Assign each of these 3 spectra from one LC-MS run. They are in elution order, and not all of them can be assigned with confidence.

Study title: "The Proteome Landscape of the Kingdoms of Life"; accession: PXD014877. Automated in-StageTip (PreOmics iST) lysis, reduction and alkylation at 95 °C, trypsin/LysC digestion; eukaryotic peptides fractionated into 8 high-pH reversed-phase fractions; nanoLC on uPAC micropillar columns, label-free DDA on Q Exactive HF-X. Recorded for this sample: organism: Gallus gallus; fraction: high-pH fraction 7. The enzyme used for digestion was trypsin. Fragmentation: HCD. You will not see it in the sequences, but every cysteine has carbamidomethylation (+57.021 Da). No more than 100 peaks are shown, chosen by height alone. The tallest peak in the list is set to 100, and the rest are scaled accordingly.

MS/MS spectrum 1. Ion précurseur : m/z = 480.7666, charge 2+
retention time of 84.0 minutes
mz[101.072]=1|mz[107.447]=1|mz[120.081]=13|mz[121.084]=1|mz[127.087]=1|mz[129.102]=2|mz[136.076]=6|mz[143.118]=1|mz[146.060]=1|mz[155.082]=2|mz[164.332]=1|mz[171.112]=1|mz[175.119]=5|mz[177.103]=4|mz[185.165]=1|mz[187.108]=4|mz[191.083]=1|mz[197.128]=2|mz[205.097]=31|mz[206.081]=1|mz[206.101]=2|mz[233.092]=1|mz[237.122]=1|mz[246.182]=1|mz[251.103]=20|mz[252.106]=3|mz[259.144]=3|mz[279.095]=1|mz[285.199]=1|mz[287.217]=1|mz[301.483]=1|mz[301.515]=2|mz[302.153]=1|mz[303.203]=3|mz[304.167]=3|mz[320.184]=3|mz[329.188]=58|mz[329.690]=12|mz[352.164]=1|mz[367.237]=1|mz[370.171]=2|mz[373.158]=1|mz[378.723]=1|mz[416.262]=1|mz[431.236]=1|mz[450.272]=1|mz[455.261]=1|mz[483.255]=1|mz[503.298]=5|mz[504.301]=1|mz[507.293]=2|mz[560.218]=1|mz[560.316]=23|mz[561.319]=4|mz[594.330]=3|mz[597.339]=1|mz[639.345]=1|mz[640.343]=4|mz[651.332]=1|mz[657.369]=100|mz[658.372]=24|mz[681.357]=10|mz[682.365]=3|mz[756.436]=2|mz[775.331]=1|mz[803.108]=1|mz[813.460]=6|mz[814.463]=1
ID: FGVPGSQLR, probability 0.98
Formula: C43H69N13O12; Theoretical neutral mass: 959.5189 Da; Organism: Gallus gallus; Residues whose order the peaks leave open: Q7-L8
What each peak is: imm Q (101.072), imm F (120.081), imm F iso1 (121.084), internal PG-CO (127.087), internal PG (155.082), y1 (175.119), a2 (177.103), internal VP (197.128), b2 (205.097), b2 iso1 (206.101), b3 (304.167), y6-H2O++ (320.184), y6++ (329.188), y6++ iso1 (329.690), internal PGSQ (370.171), y7++ (378.723), y3 (416.262), internal PGSQL (483.255), y4 (503.298), y4 iso1 (504.301), y5 (560.316), y5 iso1 (561.319), y6-NH3 (640.343), y6 (657.369), y6 iso1 (658.372), y7 (756.436), y8 (813.460), y8 iso1 (814.463)

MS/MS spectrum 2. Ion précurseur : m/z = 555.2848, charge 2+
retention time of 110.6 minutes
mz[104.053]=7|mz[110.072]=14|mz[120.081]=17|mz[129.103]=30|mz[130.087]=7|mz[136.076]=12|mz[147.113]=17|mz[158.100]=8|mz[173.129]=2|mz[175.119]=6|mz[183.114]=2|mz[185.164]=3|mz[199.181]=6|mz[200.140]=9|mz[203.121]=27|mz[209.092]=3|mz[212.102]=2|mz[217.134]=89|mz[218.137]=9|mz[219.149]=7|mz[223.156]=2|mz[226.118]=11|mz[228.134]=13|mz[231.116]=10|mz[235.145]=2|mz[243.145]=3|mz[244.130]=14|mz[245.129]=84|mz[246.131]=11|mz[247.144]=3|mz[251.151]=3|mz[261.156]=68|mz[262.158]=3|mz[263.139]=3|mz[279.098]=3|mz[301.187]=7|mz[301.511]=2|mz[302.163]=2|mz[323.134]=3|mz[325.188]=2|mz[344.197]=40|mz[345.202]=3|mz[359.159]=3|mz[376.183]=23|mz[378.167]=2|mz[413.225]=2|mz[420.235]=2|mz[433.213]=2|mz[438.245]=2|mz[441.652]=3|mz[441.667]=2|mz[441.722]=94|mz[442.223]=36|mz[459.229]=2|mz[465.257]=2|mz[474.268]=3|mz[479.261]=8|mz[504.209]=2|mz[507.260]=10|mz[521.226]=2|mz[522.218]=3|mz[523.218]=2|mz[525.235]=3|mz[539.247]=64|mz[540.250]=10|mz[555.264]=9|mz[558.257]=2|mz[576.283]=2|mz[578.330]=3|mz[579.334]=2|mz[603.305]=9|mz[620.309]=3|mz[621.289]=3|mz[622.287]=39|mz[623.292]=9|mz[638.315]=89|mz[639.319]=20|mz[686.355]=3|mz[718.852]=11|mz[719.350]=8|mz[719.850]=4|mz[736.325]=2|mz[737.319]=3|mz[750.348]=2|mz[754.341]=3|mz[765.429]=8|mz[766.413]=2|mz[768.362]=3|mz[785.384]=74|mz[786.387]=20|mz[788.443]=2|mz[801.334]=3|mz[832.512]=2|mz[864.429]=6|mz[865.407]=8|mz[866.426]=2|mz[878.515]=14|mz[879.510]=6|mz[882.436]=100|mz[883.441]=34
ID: GGIPFVYDNK, probability 0.99
Formula: C52H76N12O15; Theoretical neutral mass: 1108.5553 Da; Organism: Gallus gallus; Residues whose order the peaks leave open: G1-I3
What each peak is: imm F (120.081), y1-H2O (129.103), y1-NH3 (130.087), imm Y (136.076), y1 (147.113), a3 (200.140), internal PF-CO (217.134), internal PF-CO iso1 (218.137), internal FV-CO (219.149), b3 (228.134), internal VY-CO (235.145), y2-H2O (243.145), y2-NH3 (244.130), internal PF (245.129), internal PF iso1 (246.131), internal FV (247.144), y2 (261.156), y2 iso1 (262.158), internal VY (263.139), internal YD (279.098), b4 (325.188), internal PFV (344.197), internal PFV iso1 (345.202), y3-NH3 (359.159), y3 (376.183), internal VYD (378.167), y7-NH3++ (433.213), y7++ (441.722), y7++ iso1 (442.223), internal PFVY (507.260), y4-NH3 (522.218), y4-NH3 iso1 (523.218), internal FVYD (525.235), y4 (539.247), y4 iso1 (540.250), y5-H2O (620.309), y5-NH3 (621.289), internal PFVYD (622.287), internal PFVYD iso1 (623.292), y5 (638.315), y5 iso1 (639.319), internal PFVYDN (736.325), y6-NH3 (768.362), y6 (785.384), y6 iso1 (786.387), y7-H2O (864.429), y7-NH3 (865.407), y7 (882.436), y7 iso1 (883.441)

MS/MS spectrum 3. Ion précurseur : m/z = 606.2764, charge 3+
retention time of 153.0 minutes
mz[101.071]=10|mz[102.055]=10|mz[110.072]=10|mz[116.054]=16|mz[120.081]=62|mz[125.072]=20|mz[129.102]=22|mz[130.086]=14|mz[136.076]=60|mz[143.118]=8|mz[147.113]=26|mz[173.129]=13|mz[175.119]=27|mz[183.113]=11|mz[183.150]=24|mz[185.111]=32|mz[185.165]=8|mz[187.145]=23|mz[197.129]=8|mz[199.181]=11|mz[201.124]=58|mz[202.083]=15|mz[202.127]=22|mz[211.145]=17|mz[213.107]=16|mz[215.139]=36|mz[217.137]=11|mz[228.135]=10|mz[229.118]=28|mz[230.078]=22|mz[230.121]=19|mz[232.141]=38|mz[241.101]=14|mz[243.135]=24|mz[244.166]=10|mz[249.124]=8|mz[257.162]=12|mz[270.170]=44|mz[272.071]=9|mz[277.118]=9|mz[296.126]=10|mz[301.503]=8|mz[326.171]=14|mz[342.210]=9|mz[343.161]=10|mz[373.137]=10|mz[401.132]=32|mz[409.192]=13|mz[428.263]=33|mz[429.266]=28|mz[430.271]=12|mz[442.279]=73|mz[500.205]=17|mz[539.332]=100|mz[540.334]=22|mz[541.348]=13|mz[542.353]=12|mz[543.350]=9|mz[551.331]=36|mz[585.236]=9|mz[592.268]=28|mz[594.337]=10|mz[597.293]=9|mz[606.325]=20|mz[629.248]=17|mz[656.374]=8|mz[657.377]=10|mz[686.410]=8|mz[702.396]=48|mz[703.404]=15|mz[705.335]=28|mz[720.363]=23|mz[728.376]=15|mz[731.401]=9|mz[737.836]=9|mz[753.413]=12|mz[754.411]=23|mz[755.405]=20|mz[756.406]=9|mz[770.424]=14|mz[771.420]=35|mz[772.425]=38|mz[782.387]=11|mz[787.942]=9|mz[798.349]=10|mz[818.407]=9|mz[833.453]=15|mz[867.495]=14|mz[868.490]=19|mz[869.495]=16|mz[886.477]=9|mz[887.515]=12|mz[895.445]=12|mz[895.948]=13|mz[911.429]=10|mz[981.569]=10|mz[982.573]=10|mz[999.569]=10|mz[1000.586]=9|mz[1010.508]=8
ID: none found